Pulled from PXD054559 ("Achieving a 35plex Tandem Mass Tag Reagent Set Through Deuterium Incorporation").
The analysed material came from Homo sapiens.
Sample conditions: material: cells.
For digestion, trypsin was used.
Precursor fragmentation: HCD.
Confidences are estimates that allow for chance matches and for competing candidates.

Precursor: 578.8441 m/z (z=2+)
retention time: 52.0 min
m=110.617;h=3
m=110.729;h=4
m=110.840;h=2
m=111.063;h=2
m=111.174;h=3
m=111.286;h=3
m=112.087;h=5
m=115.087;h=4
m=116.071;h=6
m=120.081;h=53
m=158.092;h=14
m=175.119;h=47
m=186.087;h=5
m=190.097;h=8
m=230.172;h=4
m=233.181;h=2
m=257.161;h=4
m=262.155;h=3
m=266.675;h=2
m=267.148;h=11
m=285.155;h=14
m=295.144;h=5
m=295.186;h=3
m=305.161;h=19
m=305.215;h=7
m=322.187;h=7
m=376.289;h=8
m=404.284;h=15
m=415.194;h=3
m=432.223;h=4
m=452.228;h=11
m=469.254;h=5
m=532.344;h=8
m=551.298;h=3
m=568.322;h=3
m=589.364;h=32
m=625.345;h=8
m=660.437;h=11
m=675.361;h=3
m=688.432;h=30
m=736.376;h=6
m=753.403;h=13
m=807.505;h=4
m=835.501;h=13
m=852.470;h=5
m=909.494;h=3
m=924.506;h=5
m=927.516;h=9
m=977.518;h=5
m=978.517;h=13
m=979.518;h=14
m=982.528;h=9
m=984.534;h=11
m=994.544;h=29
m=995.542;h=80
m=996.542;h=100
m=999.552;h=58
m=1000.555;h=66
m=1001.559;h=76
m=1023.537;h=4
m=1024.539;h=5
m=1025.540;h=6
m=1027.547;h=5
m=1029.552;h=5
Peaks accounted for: {"R-NH3 immonium": 112.087, "F immonium": 120.081, "y1-NH3": 158.092, "y1": 175.119, "internal QGV": 285.155, "y2-NH3": 305.161, "tag ion": 305.215, "y2": 322.187, "a1": 376.289, "b1": 404.284, "internal QGVF": 432.223, "y3-NH3": 452.228, "y3": 469.254, "b2": 532.344, "y4-NH3": 551.298, "y4": 568.322, "b3": 589.364, "y5": 625.345, "a4": 660.437, "b4": 688.432, "y6-NH3": 736.376, "y6": 753.403, "a5": 807.505, "b5": 835.501}
Suggested sequence: [TMTpro]-VQGVFFR (firm)
PTMs: a TMTpro tag on the N-terminus; Molecular formula: C49[13C]7H86N12[15N]2O12; Mass error: +1.0 ppm; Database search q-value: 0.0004; Protein match: Acylphosphatase-1 (ACYP1, P07311); Protein positions: 18-24; Species: Homo sapiens